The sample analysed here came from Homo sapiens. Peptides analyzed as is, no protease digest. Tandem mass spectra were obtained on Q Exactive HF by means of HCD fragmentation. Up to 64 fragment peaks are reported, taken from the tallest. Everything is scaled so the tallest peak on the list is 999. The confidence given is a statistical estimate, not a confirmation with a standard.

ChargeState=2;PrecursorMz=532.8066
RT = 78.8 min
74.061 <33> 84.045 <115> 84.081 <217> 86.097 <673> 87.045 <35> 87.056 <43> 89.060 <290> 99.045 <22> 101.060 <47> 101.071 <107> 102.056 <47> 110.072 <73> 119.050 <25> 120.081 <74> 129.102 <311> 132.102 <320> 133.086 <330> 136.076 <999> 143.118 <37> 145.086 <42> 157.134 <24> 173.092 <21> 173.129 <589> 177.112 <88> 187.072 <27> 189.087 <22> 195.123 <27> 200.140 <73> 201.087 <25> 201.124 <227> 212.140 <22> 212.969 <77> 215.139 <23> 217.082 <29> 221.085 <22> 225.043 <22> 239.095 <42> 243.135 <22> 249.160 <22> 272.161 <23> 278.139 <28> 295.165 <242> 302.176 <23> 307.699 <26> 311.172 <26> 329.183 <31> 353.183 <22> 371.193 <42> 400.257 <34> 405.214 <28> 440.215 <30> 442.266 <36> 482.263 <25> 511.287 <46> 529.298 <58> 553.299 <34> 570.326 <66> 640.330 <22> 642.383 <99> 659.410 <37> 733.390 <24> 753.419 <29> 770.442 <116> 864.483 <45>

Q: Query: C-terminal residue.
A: That is leucine or isoleucine (L/I).

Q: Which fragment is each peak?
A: y_1 +L 132.102 | y_2 +Y 295.165 | y_7 864.483 | b_2 +SL 201.124 | b_3 +A 272.161 | b_4 +K 400.257 | b_5 +E 529.298 | b_6 +I 642.383 | b_7 +Q 770.442 | y_3-18 405.214 | b_5-18 511.287 | b_7-17 753.419 | a_2 173.129 | int(AK) 200.140 | int(EI-28) 215.139 | int(EI) 243.135 | int(AKE-18) 311.172 | int(AKE) 329.183 | int(EIQ-18) 353.183 | int(EIQ) 371.193 | int(LAKE) 442.266 | imm E-18 84.045 | imm K-17 84.081 | imm L/I 86.097 | imm Q 101.071 | imm E 102.056 | imm Y 136.076

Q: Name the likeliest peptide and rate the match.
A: SLAKEIQYL
Probability correct: 99%

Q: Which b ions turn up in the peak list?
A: b2, b3, b4, b5, b6 and b7.